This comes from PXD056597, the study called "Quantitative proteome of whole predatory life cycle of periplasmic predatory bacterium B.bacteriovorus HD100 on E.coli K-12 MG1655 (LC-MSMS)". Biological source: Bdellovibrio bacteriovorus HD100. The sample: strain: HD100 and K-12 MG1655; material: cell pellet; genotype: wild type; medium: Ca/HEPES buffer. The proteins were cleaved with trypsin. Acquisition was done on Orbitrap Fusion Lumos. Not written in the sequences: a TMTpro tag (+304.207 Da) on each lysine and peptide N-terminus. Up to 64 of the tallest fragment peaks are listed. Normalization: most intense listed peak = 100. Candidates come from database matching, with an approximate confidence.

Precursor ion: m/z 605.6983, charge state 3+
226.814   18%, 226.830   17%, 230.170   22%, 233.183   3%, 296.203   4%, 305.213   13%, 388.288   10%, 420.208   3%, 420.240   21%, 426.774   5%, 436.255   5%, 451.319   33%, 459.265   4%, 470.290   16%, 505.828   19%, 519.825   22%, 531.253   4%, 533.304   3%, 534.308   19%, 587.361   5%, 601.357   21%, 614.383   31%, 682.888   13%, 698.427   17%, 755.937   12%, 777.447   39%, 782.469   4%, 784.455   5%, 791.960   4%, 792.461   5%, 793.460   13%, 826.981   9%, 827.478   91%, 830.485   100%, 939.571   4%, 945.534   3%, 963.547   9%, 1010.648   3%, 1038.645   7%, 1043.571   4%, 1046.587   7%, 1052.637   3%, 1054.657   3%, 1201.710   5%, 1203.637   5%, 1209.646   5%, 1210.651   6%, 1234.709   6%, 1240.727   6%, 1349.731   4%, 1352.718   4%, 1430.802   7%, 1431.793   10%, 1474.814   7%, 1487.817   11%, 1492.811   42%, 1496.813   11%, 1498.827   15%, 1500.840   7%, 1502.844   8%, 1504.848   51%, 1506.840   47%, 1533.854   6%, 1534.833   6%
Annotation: y1 +K (451.319), y2 +Y (614.383), y3 +Y (777.447), y5 +SV (963.547), y6²⁺ +K (698.427), b1 +D (420.240), b2²⁺ +K (426.774), b3 +S (939.571), b3²⁺ (470.290), b4 +V (1038.645), b4²⁺ (519.825), b5 +Y (1201.710), b5²⁺ (601.357), b6²⁺ +Y (682.888), y5-H2O (945.534), a4 (1010.648), int. KSVY (782.469), tag ion (305.213)
Proposed peptide: DKSVYYK
Confidence: 99%
Modifications: only the fixed ones
Formula: C66[13C]21H138N12[15N]6O22
Backbone bonds with an ion: 6 of 6
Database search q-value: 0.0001
Protein match: Penicillin-binding protein activator LpoB (Bd0220, Q6MR79)
Protein positions: 183-189
Protein's organism: Bdellovibrio bacteriovorus